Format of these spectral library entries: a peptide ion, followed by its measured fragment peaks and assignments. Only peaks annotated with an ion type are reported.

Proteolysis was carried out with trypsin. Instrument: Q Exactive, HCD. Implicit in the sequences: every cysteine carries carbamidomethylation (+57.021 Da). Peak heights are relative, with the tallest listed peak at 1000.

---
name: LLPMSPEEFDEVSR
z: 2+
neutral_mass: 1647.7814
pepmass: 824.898
moz: [199.18,201.11,229.10,316.13,490.26,554.25,588.76,597.76,605.28,702.81,711.81,752.35,881.40,1010.44,1107.49,1194.53,1325.57,1422.62]
rel: [279,489,469,417,134,319,103,110,102,125,162,177,181,119,1000,954,309,441]
ann: ["a2+","int PM-CO","int PM","int PMS","y4+","y9++","y10-H2O++","y10++","y5+","y12-H2O++","y12++","y6+","y7+","y8+","y9+","y10+","y11+","y12+"]
Estimated probability: 0.99

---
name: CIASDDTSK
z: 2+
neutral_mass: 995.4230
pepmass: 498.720
moz: [129.10,133.04,147.11,234.14,246.13,274.12,335.19,450.22,652.28,723.32]
rel: [191,222,117,95,1000,142,146,116,110,682]
ann: ["y1-H2O+","a1+","y1+","y2+","a2+","b2+","y3+","y4+","y6+","y7+"]
Estimated probability: 0.99

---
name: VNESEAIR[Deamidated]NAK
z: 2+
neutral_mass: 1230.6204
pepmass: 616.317
moz: [102.06,129.10,147.11,186.12,197.09,214.12,216.10,218.15,226.08,244.09,288.12,326.13,332.19,343.16,472.26,489.28,602.37,656.38,673.40,802.45,872.44,889.47,1001.49,1018.51]
rel: [189,168,187,190,378,1000,190,138,165,437,152,216,871,225,227,368,216,183,430,292,318,652,217,290]
ann: ["Imm-E","y1-H2O+","y1+","a2+","b2-NH3+","b2+","int NE-CO","y2+","int NE-H2O","int NE","int SEA","b3-NH3+","y3+","b3+","y4-NH3+","y4+","y5+","y6-NH3+","y6+","y7+","y8-NH3+","y8+","y9-NH3+","y9+"]
Estimated probability: 0.90

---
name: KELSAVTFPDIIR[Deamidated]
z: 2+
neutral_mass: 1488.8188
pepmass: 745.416
moz: [120.08,159.08,176.10,213.09,240.13,272.16,289.19,326.17,439.25,529.30,614.35,628.37,711.40,729.41,858.47,876.48,1088.56,1201.65]
rel: [598,1000,511,335,107,723,375,466,196,108,128,370,183,247,127,824,738,617]
ann: ["Imm-F","y1-NH3+","y1+","int PD","b2-H2O+","y2-NH3+","y2+","int PDI","int PDII","b5+","y5+","b6+","b7-H2O+","b7+","b8-H2O+","b8+","b10+","b11+"]
Estimated probability: 0.90